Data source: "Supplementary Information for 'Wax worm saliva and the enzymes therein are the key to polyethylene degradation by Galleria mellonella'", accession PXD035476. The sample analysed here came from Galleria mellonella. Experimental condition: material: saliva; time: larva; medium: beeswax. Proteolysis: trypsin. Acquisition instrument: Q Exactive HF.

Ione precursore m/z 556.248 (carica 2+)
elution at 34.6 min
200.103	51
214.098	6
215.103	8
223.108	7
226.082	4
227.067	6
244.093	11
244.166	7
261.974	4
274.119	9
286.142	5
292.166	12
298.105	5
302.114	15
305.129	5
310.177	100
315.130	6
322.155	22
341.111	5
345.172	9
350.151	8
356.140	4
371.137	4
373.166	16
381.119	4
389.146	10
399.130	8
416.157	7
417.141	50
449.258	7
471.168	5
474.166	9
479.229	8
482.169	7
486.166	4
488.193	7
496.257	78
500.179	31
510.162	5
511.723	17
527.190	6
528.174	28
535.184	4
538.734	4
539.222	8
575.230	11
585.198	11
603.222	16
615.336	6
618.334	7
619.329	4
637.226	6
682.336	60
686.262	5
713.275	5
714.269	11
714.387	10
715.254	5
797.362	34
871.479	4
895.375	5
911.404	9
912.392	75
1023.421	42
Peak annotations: 310.177 (y(2) +YK) | 496.257 (y(3) +W) | 682.336 (y(4) +W) | 797.362 (y(5) +N(deam)) | 912.392 (y(6) +D) | 200.103 (b(2) +AQ) | 315.130 (b(3) +D) | 292.166 (y(2)-H2O) | 479.229 (y(3)-NH3) | 1023.421 (y(7)-NH3) | 511.723 (y(7)-H2O²⁺) | 298.105 (b(3)-NH3) | 244.093 (int. QD) | 274.119 (int. N(deam)W-CO) | 302.114 (int. N(deam)W) | 322.155 (int. WY-CO) | 345.172 (int. WW-CO) | 350.151 (int. WY) | 373.166 (int. WW) | 417.141 (int. DN(deam)W) | 488.193 (int. N(deam)WW) | 603.222 (int. DN(deam)WW)
First choice: AQDN(deam)WWYK
Estimated confidence: 99%
Modifications: deamidation on N4
Theoretical neutral mass: 1110.4771 Da
Share of listed intensity explained: 68%
From protein: Basic juvenile hormone-suppressible protein 1 (LOC113509921, A0A6J1WF64)
Residues: 606-613
Taxon: Galleria mellonella